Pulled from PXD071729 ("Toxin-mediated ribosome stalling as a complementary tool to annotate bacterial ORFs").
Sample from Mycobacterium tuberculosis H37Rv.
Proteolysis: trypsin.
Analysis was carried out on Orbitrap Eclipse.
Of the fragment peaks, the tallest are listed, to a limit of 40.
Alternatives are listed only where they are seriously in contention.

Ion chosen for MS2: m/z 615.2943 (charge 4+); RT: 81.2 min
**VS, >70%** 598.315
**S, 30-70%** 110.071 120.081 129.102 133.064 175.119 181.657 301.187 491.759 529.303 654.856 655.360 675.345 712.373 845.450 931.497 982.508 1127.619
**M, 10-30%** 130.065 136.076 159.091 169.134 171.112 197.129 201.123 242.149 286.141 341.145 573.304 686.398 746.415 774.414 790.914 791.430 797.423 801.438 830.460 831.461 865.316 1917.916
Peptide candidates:
#1 TKDEDM(ox)EGLDLGGVHGILNGSER 90%
PTMs: oxidation on M6 | Theoretical neutral mass: 2457.1442 Da | Precursor mass error: +1.6 ppm | Source protein: Putative fatty-acid--CoA ligase fadD25 (fadD25, P9WQ45) | Position in protein: 284-306 | Taxon: Mycobacterium tuberculosis | Neutral mass: 2457.148 Da | Order not fixed by the main ion series: T1-E7, G8-L9, G12-V14, G16-I17, L18-E22
Identified fragments: 598.315: y12^2+, 845.450: y8, 712.373: y14^2+, 675.345: y6, 491.759: y9^2+, 982.508: y9, 655.360: y13^2+ 13C, 175.119: y1, 654.856: y13^2+, 110.071: Imm-H, 797.423: y16^2+, 286.141: int GLD